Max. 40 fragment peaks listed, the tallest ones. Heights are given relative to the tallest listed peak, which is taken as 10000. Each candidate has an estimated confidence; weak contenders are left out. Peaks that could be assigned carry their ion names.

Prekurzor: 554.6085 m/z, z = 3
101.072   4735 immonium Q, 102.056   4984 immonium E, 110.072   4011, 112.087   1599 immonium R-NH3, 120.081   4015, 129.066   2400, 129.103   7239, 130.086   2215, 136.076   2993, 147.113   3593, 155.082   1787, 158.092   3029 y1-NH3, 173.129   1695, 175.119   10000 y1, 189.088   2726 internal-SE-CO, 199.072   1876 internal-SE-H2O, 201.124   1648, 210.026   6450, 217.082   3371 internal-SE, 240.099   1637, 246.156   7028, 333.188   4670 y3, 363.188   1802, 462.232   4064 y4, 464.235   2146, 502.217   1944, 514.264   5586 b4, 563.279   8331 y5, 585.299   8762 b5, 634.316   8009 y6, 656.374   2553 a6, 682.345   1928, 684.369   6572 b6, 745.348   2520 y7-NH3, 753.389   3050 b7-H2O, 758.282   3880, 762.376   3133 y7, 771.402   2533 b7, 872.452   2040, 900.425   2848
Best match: LREDAVSEQATEASR
Match probability: 0.99
Also possible: none in contention
PTMs: none
Intensity explained: 59%
Protein: Aspartyl/glutamyl-tRNA(Asn/Gln) amidotransferase subunit C (gatC, Q7WEV2)
Organism: Bordetella bronchiseptica
Order not fixed by the main ion series: L1-D4, A13-S14

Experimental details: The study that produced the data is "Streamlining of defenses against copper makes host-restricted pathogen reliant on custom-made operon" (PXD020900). Species of origin: Bordetella bronchiseptica. Experimental condition: material: cells; medium: Stainer-Scholte medium. Proteins were proteolysed with trypsin. The experiment used Q Exactive as its mass spectrometer.